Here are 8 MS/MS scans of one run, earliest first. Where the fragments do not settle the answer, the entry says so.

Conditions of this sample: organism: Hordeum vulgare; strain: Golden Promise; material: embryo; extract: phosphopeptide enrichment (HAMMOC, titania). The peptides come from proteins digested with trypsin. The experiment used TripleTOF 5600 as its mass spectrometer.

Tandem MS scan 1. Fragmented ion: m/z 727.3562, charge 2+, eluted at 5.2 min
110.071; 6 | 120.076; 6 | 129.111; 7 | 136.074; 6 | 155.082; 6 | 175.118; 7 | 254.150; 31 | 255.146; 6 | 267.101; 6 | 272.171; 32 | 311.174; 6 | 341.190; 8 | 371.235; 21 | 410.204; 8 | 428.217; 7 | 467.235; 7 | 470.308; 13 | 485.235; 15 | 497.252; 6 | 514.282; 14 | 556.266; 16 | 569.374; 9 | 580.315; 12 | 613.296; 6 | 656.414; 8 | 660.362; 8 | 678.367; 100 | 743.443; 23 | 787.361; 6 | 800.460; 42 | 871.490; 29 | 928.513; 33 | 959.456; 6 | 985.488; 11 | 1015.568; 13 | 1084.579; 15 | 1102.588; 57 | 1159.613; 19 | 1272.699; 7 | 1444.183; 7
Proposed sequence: T[Phospho]LGSSGAGSSVVVPR - 0.98
Chemical formula: C57H101N18O24P; Mass error: +0.3 ppm; Measured neutral mass: 1452.698 Da; Residues whose order the peaks leave open: none
Peak labels:
110.071; 6 <n/a> | 120.076; 6 <n/a> | 129.111; 7 <n/a> | 136.074; 6 <n/a> | 155.082; 6 <n/a> | 175.118; 7 <y1> | 254.150; 31 <b3-H3PO4> | 255.146; 6 <y2-NH3> | 267.101; 6 <n/a> | 272.171; 32 <y2> | 311.174; 6 <n/a> | 341.190; 8 <n/a> | 371.235; 21 <y3> | 410.204; 8 <n/a> | 428.217; 7 <b5-H3PO4> | 467.235; 7 <n/a> | 470.308; 13 <y4> | 485.235; 15 <b6-H3PO4> | 497.252; 6 <n/a> | 514.282; 14 <n/a> | 556.266; 16 <b7-H3PO4> | 569.374; 9 <y5> | 580.315; 12 <y13++> | 613.296; 6 <b8-H3PO4> | 656.414; 8 <y6> | 660.362; 8 <n/a> | 678.367; 100 <precursor-H3PO4++> | 743.443; 23 <y7> | 787.361; 6 <b10-H3PO4> | 800.460; 42 <y8> | 871.490; 29 <y9> | 928.513; 33 <y10> | 959.456; 6 <n/a> | 985.488; 11 <b12-H3PO4> | 1015.568; 13 <y11> | 1084.579; 15 <b13-H3PO4> | 1102.588; 57 <y12> | 1159.613; 19 <y13> | 1272.699; 7 <y14> | 1444.183; 7 <n/a>

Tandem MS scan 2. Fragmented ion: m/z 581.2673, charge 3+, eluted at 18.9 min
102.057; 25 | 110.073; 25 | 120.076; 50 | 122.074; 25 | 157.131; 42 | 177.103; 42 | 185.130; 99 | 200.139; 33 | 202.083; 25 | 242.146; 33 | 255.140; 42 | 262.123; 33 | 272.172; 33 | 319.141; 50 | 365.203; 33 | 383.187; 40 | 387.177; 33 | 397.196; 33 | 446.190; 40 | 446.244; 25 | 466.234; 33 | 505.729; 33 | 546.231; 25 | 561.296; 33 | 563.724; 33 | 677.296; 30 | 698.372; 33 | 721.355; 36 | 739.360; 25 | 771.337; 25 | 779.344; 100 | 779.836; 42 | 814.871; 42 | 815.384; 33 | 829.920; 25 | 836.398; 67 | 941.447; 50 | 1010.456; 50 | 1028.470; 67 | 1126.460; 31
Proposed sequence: LAGFNLSSS[Phospho]SHTSTPR - 0.45; alternatively LAGFNLSSSS[Phospho]HTSTPR - 0.30; alternatively LAGFNLSS[Phospho]SSHTSTPR - 0.20
The site of the modification is ambiguous.
Measured neutral mass: 1740.780 Da
Peak labels (best match):
102.057; 25 <n/a> | 110.073; 25 <imm H> | 120.076; 50 <n/a> | 122.074; 25 <n/a> | 157.131; 42 <a2> | 177.103; 42 <n/a> | 185.130; 99 <b2> | 200.139; 33 <n/a> | 202.083; 25 <n/a> | 242.146; 33 <b3> | 255.140; 42 <n/a> | 262.123; 33 <n/a> | 272.172; 33 <y2> | 319.141; 50 <int(GFN)> | 365.203; 33 <n/a> | 383.187; 40 <n/a> | 387.177; 33 <n/a> | 397.196; 33 <n/a> | 446.190; 40 <n/a> | 446.244; 25 <n/a> | 466.234; 33 <n/a> | 505.729; 33 <n/a> | 546.231; 25 <n/a> | 561.296; 33 <y5> | 563.724; 33 <y10++> | 677.296; 30 <y12++> | 698.372; 33 <n/a> | 721.355; 36 <n/a> | 739.360; 25 <n/a> | 771.337; 25 <n/a> | 779.344; 100 <y14++> | 779.836; 42 <n/a> | 814.871; 42 <y15++> | 815.384; 33 <n/a> | 829.920; 25 <n/a> | 836.398; 67 <n/a> | 941.447; 50 <y9-H3PO4> | 1010.456; 50 <n/a> | 1028.470; 67 <y10-H3PO4> | 1126.460; 31 <y10>

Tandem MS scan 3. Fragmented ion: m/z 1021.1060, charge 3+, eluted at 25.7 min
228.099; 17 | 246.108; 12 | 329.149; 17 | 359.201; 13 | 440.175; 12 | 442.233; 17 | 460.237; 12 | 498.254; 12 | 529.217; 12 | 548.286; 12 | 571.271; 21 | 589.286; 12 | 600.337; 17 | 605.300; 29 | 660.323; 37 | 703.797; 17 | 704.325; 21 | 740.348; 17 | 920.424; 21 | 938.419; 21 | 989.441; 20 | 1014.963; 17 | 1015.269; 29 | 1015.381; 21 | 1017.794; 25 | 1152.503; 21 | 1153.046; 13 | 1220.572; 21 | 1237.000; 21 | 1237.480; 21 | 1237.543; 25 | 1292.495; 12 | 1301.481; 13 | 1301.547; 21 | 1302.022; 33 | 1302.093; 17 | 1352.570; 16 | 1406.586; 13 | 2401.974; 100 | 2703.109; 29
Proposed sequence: SSALTEAPSQLDESDS[Phospho]KAEDTVDGTGENK - 0.40; alternatively SSALTEAPSQLDES[Phospho]DSKAEDTVDGTGENK - 0.25; alternatively SSALTEAPS[Phospho]QLDESDSKAEDTVDGTGENK - 0.15; alternatively SSALTEAPSQLDESDSKAEDTVDGT[Phospho]GENK - 0.05; alternatively none of these - 0.15
The site of the modification is ambiguous.
Measured neutral mass: 3060.296 Da
Peak labels (best match):
228.099; 17 <b3-H2O> | 246.108; 12 <b3> | 329.149; 17 <n/a> | 359.201; 13 <n/a> | 440.175; 12 <n/a> | 442.233; 17 <b5-H2O> | 460.237; 12 <b5> | 498.254; 12 <n/a> | 529.217; 12 <n/a> | 548.286; 12 <n/a> | 571.271; 21 <b6-H2O> | 589.286; 12 <b6> | 600.337; 17 <n/a> | 605.300; 29 <y6> | 660.323; 37 <b7> | 703.797; 17 <n/a> | 704.325; 21 <n/a> | 740.348; 17 <n/a> | 920.424; 21 <y9> | 938.419; 21 <n/a> | 989.441; 20 <n/a> | 1014.963; 17 <n/a> | 1015.269; 29 <n/a> | 1015.381; 21 <n/a> | 1017.794; 25 <n/a> | 1152.503; 21 <y22-H3PO4++> | 1153.046; 13 <n/a> | 1220.572; 21 <n/a> | 1237.000; 21 <y23++> | 1237.480; 21 <n/a> | 1237.543; 25 <n/a> | 1292.495; 12 <n/a> | 1301.481; 13 <n/a> | 1301.547; 21 <y24++> | 1302.022; 33 <n/a> | 1302.093; 17 <n/a> | 1352.570; 16 <n/a> | 1406.586; 13 <n/a> | 2401.974; 100 <y22> | 2703.109; 29 <y25>

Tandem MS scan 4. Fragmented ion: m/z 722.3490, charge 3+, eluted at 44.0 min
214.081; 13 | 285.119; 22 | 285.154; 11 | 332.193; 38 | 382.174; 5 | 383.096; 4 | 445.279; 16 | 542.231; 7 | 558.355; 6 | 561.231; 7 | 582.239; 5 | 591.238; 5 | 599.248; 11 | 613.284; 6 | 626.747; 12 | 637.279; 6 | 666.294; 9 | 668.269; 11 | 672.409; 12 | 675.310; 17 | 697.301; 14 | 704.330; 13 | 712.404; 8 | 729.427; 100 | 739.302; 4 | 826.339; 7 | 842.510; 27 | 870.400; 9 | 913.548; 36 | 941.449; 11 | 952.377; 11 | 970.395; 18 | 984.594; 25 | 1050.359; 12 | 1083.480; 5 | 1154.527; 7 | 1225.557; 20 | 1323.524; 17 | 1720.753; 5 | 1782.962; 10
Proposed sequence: S[Phospho]GSAPPSMEGSLAALGNLIGQK - 0.55; alternatively SGS[Phospho]APPSMEGSLAALGNLIGQK - 0.40
The site of the modification is ambiguous.
Measured neutral mass: 2164.025 Da
Peak labels (best match):
214.081; 13 <b3-H3PO4> | 285.119; 22 <b4-H3PO4> | 285.154; 11 <int(LGN)> | 332.193; 38 <y3> | 382.174; 5 <b5-H3PO4> | 383.096; 4 <b4> | 445.279; 16 <y4> | 542.231; 7 <int(PPSME)> | 558.355; 6 <y5> | 561.231; 7 <n/a> | 582.239; 5 <n/a> | 591.238; 5 <n/a> | 599.248; 11 <int(PPSMEG)> | 613.284; 6 <n/a> | 626.747; 12 <n/a> | 637.279; 6 <n/a> | 666.294; 9 <n/a> | 668.269; 11 <n/a> | 672.409; 12 <y6> | 675.310; 17 <n/a> | 697.301; 14 <b8-H3PO4> | 704.330; 13 <n/a> | 712.404; 8 <y7-NH3> | 729.427; 100 <y7> | 739.302; 4 <n/a> | 826.339; 7 <b9-H3PO4> | 842.510; 27 <y8> | 870.400; 9 <n/a> | 913.548; 36 <y9> | 941.449; 11 <n/a> | 952.377; 11 <n/a> | 970.395; 18 <b11-H3PO4> | 984.594; 25 <y10> | 1050.359; 12 <b11-H2O> | 1083.480; 5 <b12-H3PO4> | 1154.527; 7 <b13-H3PO4> | 1225.557; 20 <b14-H3PO4> | 1323.524; 17 <b14> | 1720.753; 5 <b18> | 1782.962; 10 <y18>

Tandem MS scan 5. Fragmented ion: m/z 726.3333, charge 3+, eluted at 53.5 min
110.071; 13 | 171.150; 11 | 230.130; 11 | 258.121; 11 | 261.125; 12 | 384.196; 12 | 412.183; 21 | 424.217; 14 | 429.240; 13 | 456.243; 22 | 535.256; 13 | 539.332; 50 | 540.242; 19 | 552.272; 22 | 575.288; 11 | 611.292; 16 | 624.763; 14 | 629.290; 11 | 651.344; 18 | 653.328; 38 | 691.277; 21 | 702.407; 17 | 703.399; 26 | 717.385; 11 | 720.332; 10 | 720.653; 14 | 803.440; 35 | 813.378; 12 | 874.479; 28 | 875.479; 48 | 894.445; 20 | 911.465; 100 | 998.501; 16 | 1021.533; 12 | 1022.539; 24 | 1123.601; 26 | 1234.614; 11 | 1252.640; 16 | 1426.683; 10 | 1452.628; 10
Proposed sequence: AGDS[Phospho]VQLPTETSPYVQYNK - 0.90
Chemical formula: C92H142N23O36P; Mass error: +2.5 ppm; Measured neutral mass: 2175.978 Da; Residues whose order the peaks leave open: A1-L7, P8-T11, P13-Y14, Y17-K19
Peak labels:
110.071; 13 <n/a> | 171.150; 11 <n/a> | 230.130; 11 <n/a> | 258.121; 11 <n/a> | 261.125; 12 <int(PY)> | 384.196; 12 <n/a> | 412.183; 21 <b5-H3PO4> | 424.217; 14 <y3> | 429.240; 13 <n/a> | 456.243; 22 <y7++> | 535.256; 13 <y4-NH3> | 539.332; 50 <n/a> | 540.242; 19 <b6-H3PO4> | 552.272; 22 <y4> | 575.288; 11 <n/a> | 611.292; 16 <n/a> | 624.763; 14 <n/a> | 629.290; 11 <n/a> | 651.344; 18 <y5> | 653.328; 38 <b7-H3PO4> | 691.277; 21 <n/a> | 702.407; 17 <n/a> | 703.399; 26 <n/a> | 717.385; 11 <n/a> | 720.332; 10 <precursor-H2O+++> | 720.653; 14 <precursor-NH3+++> | 803.440; 35 <n/a> | 813.378; 12 <n/a> | 874.479; 28 <n/a> | 875.479; 48 <n/a> | 894.445; 20 <y7-NH3> | 911.465; 100 <y7> | 998.501; 16 <y8> | 1021.533; 12 <n/a> | 1022.539; 24 <n/a> | 1123.601; 26 <n/a> | 1234.614; 11 <n/a> | 1252.640; 16 <n/a> | 1426.683; 10 <y12> | 1452.628; 10 <n/a>

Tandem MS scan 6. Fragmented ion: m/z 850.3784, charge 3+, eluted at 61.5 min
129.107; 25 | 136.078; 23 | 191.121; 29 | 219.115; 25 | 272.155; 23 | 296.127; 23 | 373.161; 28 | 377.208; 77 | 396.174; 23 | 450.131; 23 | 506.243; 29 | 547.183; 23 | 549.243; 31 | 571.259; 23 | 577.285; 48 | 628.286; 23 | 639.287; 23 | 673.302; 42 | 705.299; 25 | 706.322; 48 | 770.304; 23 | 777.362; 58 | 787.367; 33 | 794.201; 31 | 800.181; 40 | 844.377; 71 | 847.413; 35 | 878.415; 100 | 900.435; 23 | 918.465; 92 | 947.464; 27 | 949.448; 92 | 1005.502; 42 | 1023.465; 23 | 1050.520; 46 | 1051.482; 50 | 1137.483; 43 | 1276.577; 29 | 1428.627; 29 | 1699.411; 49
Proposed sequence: AFLGEEGTISTS[Phospho]PETATAEAETEK - 0.80; alternatively AFLGEEGT[Phospho]ISTSPETATAEAETEK - 0.10
The site of the modification is ambiguous.
Measured neutral mass: 2548.113 Da
Peak labels (best match):
129.107; 25 <n/a> | 136.078; 23 <n/a> | 191.121; 29 <a2> | 219.115; 25 <b2> | 272.155; 23 <n/a> | 296.127; 23 <n/a> | 373.161; 28 <n/a> | 377.208; 77 <y3> | 396.174; 23 <n/a> | 450.131; 23 <n/a> | 506.243; 29 <y4> | 547.183; 23 <n/a> | 549.243; 31 <n/a> | 571.259; 23 <n/a> | 577.285; 48 <y5> | 628.286; 23 <n/a> | 639.287; 23 <n/a> | 673.302; 42 <y13-H3PO4++> | 705.299; 25 <n/a> | 706.322; 48 <y6> | 770.304; 23 <n/a> | 777.362; 58 <y7> | 787.367; 33 <b8-H2O> | 794.201; 31 <n/a> | 800.181; 40 <n/a> | 844.377; 71 <precursor-H2O+++> | 847.413; 35 <n/a> | 878.415; 100 <y8> | 900.435; 23 <b9-H2O> | 918.465; 92 <b9> | 947.464; 27 <n/a> | 949.448; 92 <y9> | 1005.502; 42 <b10> | 1023.465; 23 <n/a> | 1050.520; 46 <n/a> | 1051.482; 50 <n/a> | 1137.483; 43 <n/a> | 1276.577; 29 <y12> | 1428.627; 29 <n/a> | 1699.411; 49 <n/a>

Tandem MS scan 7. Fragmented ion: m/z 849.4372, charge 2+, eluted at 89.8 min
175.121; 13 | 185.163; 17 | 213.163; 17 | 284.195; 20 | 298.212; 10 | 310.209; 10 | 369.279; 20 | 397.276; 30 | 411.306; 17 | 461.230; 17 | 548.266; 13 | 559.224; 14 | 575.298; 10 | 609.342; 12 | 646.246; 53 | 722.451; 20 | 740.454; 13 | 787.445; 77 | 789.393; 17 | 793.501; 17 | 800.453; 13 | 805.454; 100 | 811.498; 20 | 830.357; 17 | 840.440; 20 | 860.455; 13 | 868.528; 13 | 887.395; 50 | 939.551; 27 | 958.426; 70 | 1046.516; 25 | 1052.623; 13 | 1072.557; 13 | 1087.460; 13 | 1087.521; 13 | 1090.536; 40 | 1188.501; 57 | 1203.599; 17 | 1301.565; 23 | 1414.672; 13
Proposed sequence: LVALLTEAGAISGSTS[Phospho]K - 0.55; alternatively LVALLTEAGAISGS[Phospho]TSK - 0.25; alternatively LVALLTEAGAISGST[Phospho]SK - 0.15
The site of the modification is ambiguous.
Measured neutral mass: 1696.860 Da
Peak labels (best match):
175.121; 13 <n/a> | 185.163; 17 <a2> | 213.163; 17 <b2> | 284.195; 20 <b3> | 298.212; 10 <int(ALL)> | 310.209; 10 <n/a> | 369.279; 20 <n/a> | 397.276; 30 <b4> | 411.306; 17 <n/a> | 461.230; 17 <y5-H3PO4> | 548.266; 13 <y6-H3PO4> | 559.224; 14 <n/a> | 575.298; 10 <n/a> | 609.342; 12 <n/a> | 646.246; 53 <y6> | 722.451; 20 <b7-H2O> | 740.454; 13 <b7> | 787.445; 77 <n/a> | 789.393; 17 <n/a> | 793.501; 17 <n/a> | 800.453; 13 <precursor-H3PO4++> | 805.454; 100 <n/a> | 811.498; 20 <b8> | 830.357; 17 <y8> | 840.440; 20 <precursor-H2O++> | 860.455; 13 <y10-H3PO4> | 868.528; 13 <b9> | 887.395; 50 <y9> | 939.551; 27 <b10> | 958.426; 70 <y10> | 1046.516; 25 <n/a> | 1052.623; 13 <b11> | 1072.557; 13 <n/a> | 1087.460; 13 <y11> | 1087.521; 13 <n/a> | 1090.536; 40 <y12-H3PO4> | 1188.501; 57 <y12> | 1203.599; 17 <y13-H3PO4> | 1301.565; 23 <n/a> | 1414.672; 13 <y14>

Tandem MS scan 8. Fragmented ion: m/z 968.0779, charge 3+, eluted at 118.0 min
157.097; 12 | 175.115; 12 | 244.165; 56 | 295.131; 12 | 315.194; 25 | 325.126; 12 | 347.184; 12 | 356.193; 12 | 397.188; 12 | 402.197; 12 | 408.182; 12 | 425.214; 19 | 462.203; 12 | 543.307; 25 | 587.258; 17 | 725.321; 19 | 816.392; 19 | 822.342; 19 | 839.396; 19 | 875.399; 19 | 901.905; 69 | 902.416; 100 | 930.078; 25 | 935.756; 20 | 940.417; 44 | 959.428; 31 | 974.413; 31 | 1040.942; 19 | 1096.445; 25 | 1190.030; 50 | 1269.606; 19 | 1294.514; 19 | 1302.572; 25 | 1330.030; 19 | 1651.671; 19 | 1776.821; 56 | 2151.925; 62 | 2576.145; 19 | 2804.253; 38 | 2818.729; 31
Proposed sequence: MPS[Phospho]QNIADESNVSHDSHEETAVEAPK - 0.90
Chemical formula: C115H181N34O50PS; Mass error: -0.2 ppm; Measured neutral mass: 2901.212 Da; Residues whose order the peaks leave open: M1-Q4, N5-I6, D8-S10, N11-S13, H14-A21, V22-E23, P25-K26
Peak labels:
157.097; 12 <n/a> | 175.115; 12 <n/a> | 244.165; 56 <y2> | 295.131; 12 <n/a> | 315.194; 25 <n/a> | 325.126; 12 <n/a> | 347.184; 12 <n/a> | 356.193; 12 <int(QNI)> | 397.188; 12 <n/a> | 402.197; 12 <n/a> | 408.182; 12 <n/a> | 425.214; 19 <n/a> | 462.203; 12 <n/a> | 543.307; 25 <y5> | 587.258; 17 <n/a> | 725.321; 19 <y13++> | 816.392; 19 <n/a> | 822.342; 19 <n/a> | 839.396; 19 <n/a> | 875.399; 19 <y16++> | 901.905; 69 <n/a> | 902.416; 100 <n/a> | 930.078; 25 <n/a> | 935.756; 20 <n/a> | 940.417; 44 <n/a> | 959.428; 31 <n/a> | 974.413; 31 <y18-H2O++> | 1040.942; 19 <y19++> | 1096.445; 25 <n/a> | 1190.030; 50 <y22++> | 1269.606; 19 <n/a> | 1294.514; 19 <b23++> | 1302.572; 25 <n/a> | 1330.030; 19 <b24++> | 1651.671; 19 <n/a> | 1776.821; 56 <n/a> | 2151.925; 62 <y20> | 2576.145; 19 <y24-H3PO4> | 2804.253; 38 <n/a> | 2818.729; 31 <n/a>